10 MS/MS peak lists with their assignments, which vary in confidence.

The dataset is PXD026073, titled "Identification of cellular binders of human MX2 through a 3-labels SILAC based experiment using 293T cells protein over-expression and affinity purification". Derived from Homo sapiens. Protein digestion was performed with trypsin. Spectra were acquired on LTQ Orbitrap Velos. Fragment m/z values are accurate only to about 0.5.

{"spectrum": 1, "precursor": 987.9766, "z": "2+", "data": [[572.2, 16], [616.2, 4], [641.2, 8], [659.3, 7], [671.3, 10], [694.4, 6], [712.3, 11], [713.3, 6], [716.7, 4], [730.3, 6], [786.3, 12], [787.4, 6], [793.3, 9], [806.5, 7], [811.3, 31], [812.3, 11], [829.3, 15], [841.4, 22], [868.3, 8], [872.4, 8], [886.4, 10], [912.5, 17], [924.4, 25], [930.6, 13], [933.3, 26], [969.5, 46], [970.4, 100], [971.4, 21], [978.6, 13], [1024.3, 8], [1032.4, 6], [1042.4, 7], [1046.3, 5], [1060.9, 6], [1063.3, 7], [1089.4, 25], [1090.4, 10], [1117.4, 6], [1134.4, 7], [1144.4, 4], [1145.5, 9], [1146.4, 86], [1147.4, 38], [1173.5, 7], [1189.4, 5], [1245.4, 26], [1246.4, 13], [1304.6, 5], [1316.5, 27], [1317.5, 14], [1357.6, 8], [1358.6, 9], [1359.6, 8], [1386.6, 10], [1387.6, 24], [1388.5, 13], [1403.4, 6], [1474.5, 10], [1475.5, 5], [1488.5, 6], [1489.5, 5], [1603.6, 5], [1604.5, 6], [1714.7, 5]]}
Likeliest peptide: GTGGVDTAAVGGVFDVSNADR[Label:13C(6)15N(4)], probability 99%
Modifications: a heavy SILAC label on R21; Error: +3.5 ppm; Explained intensity: 58%
Peak annotations:
* 572.2 = y5
* 671.3 = y6
* 786.3 = y7
* 933.3 = y8
* 1032.4 = y9
* 1089.4 = y10
* 1146.4 = y11
* 1245.4 = y12
* 1316.5 = y13
* 1387.6 = y14
* 694.4 = y14++
* 1488.5 = y15
* 1603.6 = y16
* 659.3 = b8
* 730.3 = b9
* 829.3 = b10
* 886.4 = b11
* 1042.4 = b13
* 1189.4 = b14
* 1304.6 = b15
* 1403.4 = b16
* 1604.5 = b18
* 793.3 = y16-H2O++
* 641.2 = b8-H2O
* 712.3 = b9-H2O
* 811.3 = b10-H2O
* 868.3 = b11-H2O
* 1024.3 = b13-H2O
* 713.3 = b9-H2O isotope
* 787.4 = y7 isotope
* 812.3 = b10-H2O isotope
* 1090.4 = y10 isotope
* 1147.4 = y11 isotope
* 1246.4 = y12 isotope
* 1317.5 = y13 isotope
* 1388.5 = y14 isotope
* 1489.5 = y15 isotope

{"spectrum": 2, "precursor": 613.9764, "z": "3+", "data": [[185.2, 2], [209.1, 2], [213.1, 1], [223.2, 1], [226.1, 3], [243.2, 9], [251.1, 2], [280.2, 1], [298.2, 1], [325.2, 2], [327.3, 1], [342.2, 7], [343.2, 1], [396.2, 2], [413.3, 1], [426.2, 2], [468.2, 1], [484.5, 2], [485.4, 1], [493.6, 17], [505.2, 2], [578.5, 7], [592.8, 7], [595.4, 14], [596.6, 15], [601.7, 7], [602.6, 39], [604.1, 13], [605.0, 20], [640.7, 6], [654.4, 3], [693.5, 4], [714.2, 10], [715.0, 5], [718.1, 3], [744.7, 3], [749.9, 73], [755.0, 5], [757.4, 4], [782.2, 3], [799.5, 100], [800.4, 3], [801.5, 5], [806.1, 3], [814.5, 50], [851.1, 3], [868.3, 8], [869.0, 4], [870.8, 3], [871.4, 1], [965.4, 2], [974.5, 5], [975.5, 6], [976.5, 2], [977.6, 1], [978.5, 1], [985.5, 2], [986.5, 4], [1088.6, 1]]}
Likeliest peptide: NQVAM[Oxidation]NPTNTVFDAK[Label:13C(6)15N(2)]R[Label:13C(6)15N(4)], probability 99%
Modifications: oxidation on M5, a heavy SILAC label on K15 and a heavy SILAC label on R16; Error: +0.5 ppm; Explained intensity: 46%
Peak annotations:
* 654.4 = y5
* 640.7 = y11++
* 714.2 = y12++
* 749.9 = y13++
* 799.5 = y14++
* 243.2 = b2
* 342.2 = b3
* 986.5 = b9
* 493.6 = b9++
* 226.1 = b2-NH3
* 325.2 = b3-NH3

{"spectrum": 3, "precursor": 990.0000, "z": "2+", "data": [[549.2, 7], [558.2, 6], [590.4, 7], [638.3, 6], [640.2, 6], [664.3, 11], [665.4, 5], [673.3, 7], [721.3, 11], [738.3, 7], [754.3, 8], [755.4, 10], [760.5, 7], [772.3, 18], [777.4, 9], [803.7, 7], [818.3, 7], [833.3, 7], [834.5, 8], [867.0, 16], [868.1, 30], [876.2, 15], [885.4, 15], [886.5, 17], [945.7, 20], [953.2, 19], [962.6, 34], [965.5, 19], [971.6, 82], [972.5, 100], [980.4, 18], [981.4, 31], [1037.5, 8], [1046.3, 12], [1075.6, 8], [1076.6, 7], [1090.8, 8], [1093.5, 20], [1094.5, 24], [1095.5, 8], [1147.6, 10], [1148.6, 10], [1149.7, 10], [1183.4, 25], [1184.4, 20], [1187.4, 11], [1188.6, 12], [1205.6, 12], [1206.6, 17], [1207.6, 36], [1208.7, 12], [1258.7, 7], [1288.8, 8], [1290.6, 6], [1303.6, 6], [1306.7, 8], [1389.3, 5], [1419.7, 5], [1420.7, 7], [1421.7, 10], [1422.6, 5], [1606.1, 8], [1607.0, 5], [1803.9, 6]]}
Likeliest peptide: DQEGQDVLLFID[Carbamidomethyl]NIFR, probability 85%; another sequence or form, probability 15%
Modifications: carbamidomethylation on D12; Error: +3.0 ppm; Explained intensity: 23%
Peak annotations:
* 549.2 = y4
* 721.3 = y5
* 834.5 = y6
* 1094.5 = y8
* 1207.6 = y9
* 1306.7 = y10
* 1421.7 = y11
* 558.2 = b5
* 673.3 = b6
* 772.3 = b7
* 885.4 = b8
* 1258.7 = b11
* 1288.8 = y10-H2O
* 754.3 = b7-H2O
* 980.4 = b9-H2O
* 1095.5 = y8 isotope
* 1208.7 = y9 isotope
* 1422.6 = y11 isotope

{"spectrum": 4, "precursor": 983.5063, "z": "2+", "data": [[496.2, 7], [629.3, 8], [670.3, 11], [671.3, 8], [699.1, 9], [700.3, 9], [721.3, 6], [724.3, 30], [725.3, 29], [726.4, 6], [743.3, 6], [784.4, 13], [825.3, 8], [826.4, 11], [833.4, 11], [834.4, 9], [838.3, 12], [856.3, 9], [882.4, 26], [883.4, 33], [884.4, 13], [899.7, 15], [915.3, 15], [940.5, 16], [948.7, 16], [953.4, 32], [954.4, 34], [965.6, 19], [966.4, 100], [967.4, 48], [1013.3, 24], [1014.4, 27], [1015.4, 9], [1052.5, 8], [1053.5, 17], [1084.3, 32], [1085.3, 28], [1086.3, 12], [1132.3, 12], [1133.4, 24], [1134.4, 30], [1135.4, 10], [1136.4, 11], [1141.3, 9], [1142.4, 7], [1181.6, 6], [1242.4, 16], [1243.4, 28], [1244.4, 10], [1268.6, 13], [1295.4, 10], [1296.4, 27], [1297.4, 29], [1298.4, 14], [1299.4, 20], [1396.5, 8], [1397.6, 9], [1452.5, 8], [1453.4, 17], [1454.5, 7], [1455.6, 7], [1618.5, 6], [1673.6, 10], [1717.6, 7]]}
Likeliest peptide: GHVFEESQVAGTPMFVVK[Label:2H(4)], probability 99%
Modifications: a SILAC label on K18; Error: +0.6 ppm; Explained intensity: 22%
Peak annotations:
* 496.2 = y4
* 724.3 = y6
* 825.3 = y7
* 882.4 = y8
* 953.4 = y9
* 1052.5 = y10
* 1396.5 = y13
* 699.1 = b6
* 1013.3 = b9
* 1084.3 = b10
* 1141.3 = b11
* 1242.4 = b12
* 670.3 = b13++
* 1452.5 = b14-H2O
* 1142.4 = b11 isotope

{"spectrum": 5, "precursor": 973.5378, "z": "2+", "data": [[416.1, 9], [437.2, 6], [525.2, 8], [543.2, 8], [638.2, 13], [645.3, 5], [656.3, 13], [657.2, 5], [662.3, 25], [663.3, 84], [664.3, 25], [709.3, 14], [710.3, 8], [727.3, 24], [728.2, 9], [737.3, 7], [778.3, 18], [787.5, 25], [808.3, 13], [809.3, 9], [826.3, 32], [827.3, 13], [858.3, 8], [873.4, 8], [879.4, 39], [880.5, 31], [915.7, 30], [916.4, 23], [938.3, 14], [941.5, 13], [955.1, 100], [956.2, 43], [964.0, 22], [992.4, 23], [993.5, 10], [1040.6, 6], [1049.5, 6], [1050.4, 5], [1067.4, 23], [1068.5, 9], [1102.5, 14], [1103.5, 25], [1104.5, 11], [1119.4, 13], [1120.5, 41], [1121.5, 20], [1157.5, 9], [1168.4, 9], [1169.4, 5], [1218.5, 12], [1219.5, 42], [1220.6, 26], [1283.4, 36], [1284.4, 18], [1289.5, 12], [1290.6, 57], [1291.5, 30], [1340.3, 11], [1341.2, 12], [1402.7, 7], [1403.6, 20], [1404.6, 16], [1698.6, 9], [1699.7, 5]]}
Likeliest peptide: DAGEGLLAVQITDPEGK[Label:2H(4)]PK[Label:2H(4)], probability 99%
Modifications: a SILAC label on K17 and a SILAC label on K19; Error: +0.1 ppm; Explained intensity: 68%
Peak annotations:
* 437.2 = y4
* 663.3 = y6
* 778.3 = y7
* 879.4 = y8
* 992.4 = y9
* 1120.5 = y10
* 1219.5 = y11
* 1290.6 = y12
* 1403.6 = y13
* 787.5 = y15++
* 916.4 = y18++
* 543.2 = b6
* 656.3 = b7
* 727.3 = b8
* 826.3 = b9
* 1067.4 = b11
* 1168.4 = b12
* 1283.4 = b13
* 1698.6 = b17
* 645.3 = y6-H2O
* 1102.5 = y10-H2O
* 1103.5 = y10-NH3
* 525.2 = b6-H2O
* 638.2 = b7-H2O
* 709.3 = b8-H2O
* 808.3 = b9-H2O
* 1049.5 = b11-H2O
* 657.2 = b7 isotope
* 664.3 = y6 isotope
* 710.3 = b8-H2O isotope
* 728.2 = b8 isotope
* 809.3 = b9-H2O isotope
* 827.3 = b9 isotope
* 993.5 = y9 isotope
* 1068.5 = b11 isotope
* 1104.5 = y10-NH3 isotope
* 1121.5 = y10 isotope
* 1169.4 = b12 isotope
* 1220.6 = y11 isotope
* 1284.4 = b13 isotope
* 1291.5 = y12 isotope
* 1404.6 = y13 isotope
* 1699.7 = b17 isotope

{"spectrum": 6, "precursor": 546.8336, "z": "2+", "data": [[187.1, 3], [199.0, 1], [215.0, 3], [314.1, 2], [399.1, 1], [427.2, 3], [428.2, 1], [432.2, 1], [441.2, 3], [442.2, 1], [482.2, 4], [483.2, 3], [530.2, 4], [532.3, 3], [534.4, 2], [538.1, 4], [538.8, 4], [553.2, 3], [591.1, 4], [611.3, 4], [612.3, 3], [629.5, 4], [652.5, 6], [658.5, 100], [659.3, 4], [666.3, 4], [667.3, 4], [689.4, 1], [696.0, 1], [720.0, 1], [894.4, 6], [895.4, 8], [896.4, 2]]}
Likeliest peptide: VVDLLAPYAK[Label:2H(4)], probability 80%; another sequence or form, probability 20%
Peak annotations:
* 482.2 = y4
* 553.2 = y5
* 666.3 = y6
* 894.4 = y8
* 314.1 = b3
* 427.2 = b4
* 611.3 = b6

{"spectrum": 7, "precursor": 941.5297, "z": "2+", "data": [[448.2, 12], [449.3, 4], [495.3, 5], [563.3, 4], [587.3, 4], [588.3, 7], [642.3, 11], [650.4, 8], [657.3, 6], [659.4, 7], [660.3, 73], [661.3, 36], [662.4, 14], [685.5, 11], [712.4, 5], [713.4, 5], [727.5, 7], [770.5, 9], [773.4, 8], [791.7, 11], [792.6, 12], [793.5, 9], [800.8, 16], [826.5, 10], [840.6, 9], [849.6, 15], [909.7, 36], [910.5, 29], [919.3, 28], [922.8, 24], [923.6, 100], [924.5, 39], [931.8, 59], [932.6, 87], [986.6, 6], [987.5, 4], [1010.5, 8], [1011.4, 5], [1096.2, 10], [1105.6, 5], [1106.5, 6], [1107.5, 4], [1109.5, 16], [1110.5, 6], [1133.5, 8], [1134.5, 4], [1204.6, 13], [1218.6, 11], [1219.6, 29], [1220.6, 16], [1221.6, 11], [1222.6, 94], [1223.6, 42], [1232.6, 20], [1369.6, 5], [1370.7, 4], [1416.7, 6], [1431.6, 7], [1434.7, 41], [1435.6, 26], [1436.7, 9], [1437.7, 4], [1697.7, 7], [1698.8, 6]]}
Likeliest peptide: APIR[Label:13C(6)15N(4)]PDIVNFVHTNLR[Label:13C(6)15N(4)], probability 98%
Modifications: a heavy SILAC label on R4 and a heavy SILAC label on R16; Error: -2.1 ppm; Explained intensity: 53%
Peak annotations:
* 650.4 = y5
* 1010.5 = y8
* 1109.5 = y9
* 1222.6 = y10
* 1434.7 = y12
* 800.8 = y13++
* 448.2 = b4
* 660.3 = b6
* 773.4 = b7
* 986.6 = b9
* 1133.5 = b10
* 1232.6 = b11
* 1369.6 = b12
* 685.5 = b12++
* 1697.7 = b15
* 849.6 = b15++
* 495.3 = y4-H2O
* 1416.7 = y12-H2O
* 642.3 = b6-H2O
* 1105.6 = a10
* 1204.6 = y10-H2O or a11
* 932.6 = parent-H2O++
* 449.3 = b4 isotope
* 661.3 = b6 isotope
* 987.5 = b9 isotope
* 1011.4 = y8 isotope
* 1110.5 = y9 isotope
* 1134.5 = b10 isotope
* 1223.6 = y10 isotope
* 1370.7 = b12 isotope
* 1435.6 = y12 isotope
* 1698.8 = b15 isotope

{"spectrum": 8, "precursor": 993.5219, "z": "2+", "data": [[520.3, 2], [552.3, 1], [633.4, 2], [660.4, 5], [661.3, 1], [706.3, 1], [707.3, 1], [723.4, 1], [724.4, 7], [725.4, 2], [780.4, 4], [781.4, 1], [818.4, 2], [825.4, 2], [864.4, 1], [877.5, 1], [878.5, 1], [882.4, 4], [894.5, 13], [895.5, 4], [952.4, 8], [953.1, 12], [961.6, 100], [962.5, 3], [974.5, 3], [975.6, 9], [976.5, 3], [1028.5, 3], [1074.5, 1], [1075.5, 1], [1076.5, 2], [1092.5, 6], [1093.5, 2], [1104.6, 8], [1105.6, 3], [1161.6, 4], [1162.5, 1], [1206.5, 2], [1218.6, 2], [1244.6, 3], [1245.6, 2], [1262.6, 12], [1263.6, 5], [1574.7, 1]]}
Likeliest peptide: VR[Label:13C(6)]EEIFNPLGTPSQNM[Oxidation]K[Label:2H(4)], probability 99%
Modifications: a heavy SILAC label on R2, oxidation on M16 and a SILAC label on K17; Error: +0.4 ppm; Explained intensity: 34%
Peak annotations:
* 724.4 = y6
* 825.4 = y7
* 882.4 = y8
* 1092.5 = y10
* 633.4 = b5
* 780.4 = b6
* 894.5 = b7
* 1104.6 = b9
* 1161.6 = b10
* 1262.6 = b11
* 974.5 = b8-NH3
* 1244.6 = b11-H2O
* 725.4 = y6 isotope
* 781.4 = b6 isotope
* 895.5 = b7 isotope
* 1093.5 = y10 isotope
* 1105.6 = b9 isotope
* 1162.5 = b10 isotope
* 1263.6 = b11 isotope

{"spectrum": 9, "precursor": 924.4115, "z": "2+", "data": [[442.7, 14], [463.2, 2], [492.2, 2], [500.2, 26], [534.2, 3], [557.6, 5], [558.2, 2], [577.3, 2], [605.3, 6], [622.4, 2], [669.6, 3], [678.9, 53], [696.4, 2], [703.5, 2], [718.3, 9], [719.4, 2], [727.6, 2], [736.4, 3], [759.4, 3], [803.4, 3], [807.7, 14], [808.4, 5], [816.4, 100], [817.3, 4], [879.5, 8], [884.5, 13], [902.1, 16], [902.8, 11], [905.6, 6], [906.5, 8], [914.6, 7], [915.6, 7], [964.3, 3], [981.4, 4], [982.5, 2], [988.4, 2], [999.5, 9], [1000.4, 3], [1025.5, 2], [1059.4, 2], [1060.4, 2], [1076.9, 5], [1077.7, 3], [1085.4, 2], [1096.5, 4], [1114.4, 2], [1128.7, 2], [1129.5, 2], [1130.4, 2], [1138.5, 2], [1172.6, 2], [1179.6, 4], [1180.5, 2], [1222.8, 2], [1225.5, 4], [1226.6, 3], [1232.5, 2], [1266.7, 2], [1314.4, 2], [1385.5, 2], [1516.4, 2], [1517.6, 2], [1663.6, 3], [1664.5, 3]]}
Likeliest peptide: TDC[Carbamidomethyl]DIEDDR[Label:13C(6)15N(4)]LAAMFR[Label:13C(6)15N(4)], probability 99%
Modifications: carbamidomethylation on C3, a heavy SILAC label on R9 and a heavy SILAC label on R15; Error: -0.4 ppm; Explained intensity: 65%
Peak annotations:
* 463.2 = y3
* 534.2 = y4
* 718.3 = y6
* 884.5 = y7
* 442.7 = y7++
* 999.5 = y8
* 500.2 = y8++
* 1114.4 = y9
* 678.9 = y11++
* 736.4 = y12++
* 816.4 = y13++
* 964.3 = b8
* 1130.4 = b9
* 1663.6 = b14
* 981.4 = y8-H2O
* 1096.5 = y9-H2O
* 807.7 = y13-H2O++
* 915.6 = parent-H2O++
* 719.4 = y6 isotope
* 1000.4 = y8 isotope
* 1664.5 = b14 isotope

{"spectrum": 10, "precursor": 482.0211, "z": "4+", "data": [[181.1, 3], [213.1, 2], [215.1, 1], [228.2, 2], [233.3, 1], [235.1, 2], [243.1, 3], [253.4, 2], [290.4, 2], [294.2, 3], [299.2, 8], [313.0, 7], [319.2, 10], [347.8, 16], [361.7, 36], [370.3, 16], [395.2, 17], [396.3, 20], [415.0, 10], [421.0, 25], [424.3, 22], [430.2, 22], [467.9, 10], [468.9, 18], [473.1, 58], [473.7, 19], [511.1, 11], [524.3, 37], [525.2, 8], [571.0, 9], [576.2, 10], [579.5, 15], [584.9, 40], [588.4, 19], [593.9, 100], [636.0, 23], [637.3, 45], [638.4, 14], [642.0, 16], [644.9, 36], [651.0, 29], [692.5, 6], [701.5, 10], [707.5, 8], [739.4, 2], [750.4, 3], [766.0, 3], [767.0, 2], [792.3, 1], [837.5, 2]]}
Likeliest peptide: K[Label:2H(4)]HLEINPDHSIIETLR[Label:13C(6)], probability 90%
Modifications: a SILAC label on K1 and a heavy SILAC label on R16; Error: -11.5 ppm; Explained intensity: 63%
Peak annotations:
* 181.1 = y1
* 294.2 = y2
* 395.2 = y3
* 524.3 = y4
* 637.3 = y5
* 319.2 = y5++
* 750.4 = y6
* 837.5 = y7
* 593.9 = y10++
* 396.3 = y10+++
* 651.0 = y11++
* 707.5 = y12++
* 739.4 = b6
* 370.3 = b6++
* 588.4 = b10++
* 644.9 = b11++
* 701.5 = b12++
* 766.0 = b13++
* 511.1 = b13+++
* 584.9 = y10-H2O++
* 642.0 = y11-H2O++
* 579.5 = b10-H2O++
* 636.0 = b11-H2O++
* 692.5 = b12-H2O++
* 525.2 = y4 isotope
* 638.4 = y5 isotope